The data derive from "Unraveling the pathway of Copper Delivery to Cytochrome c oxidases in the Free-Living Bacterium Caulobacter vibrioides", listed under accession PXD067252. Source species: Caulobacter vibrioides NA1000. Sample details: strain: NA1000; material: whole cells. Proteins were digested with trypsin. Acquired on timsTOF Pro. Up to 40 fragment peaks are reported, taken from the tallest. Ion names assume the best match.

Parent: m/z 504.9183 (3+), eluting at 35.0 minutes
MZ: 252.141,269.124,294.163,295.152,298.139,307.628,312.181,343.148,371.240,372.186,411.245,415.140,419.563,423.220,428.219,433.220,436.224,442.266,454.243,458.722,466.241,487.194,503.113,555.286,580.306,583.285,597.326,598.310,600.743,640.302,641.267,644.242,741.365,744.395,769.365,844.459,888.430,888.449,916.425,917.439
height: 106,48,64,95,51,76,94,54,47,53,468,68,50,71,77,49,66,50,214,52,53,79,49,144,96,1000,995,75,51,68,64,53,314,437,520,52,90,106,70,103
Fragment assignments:
  583.29 b5
  597.33 y4
  769.37 b6
  411.25 y3
  744.40 y5
  741.37 a6
  454.24 b4
  580.31 y4-NH3
  295.15 y2-NH3
  312.18 y2
  916.43 b7
  458.72 b7++
  298.14 internal-PAE
  269.12 b2-NH3
Peptide: ERPAEWFWVHR
Confidence in the match: good, 90%
Error: -6.0 ppm | Share of listed intensity explained: 71% | Bonds covered: 6 of 10 | Protein's organism: Caulobacter vibrioides | Measured neutral mass: 1511.733 Da | Order not shown by the fragments: E1-A4, H10-R11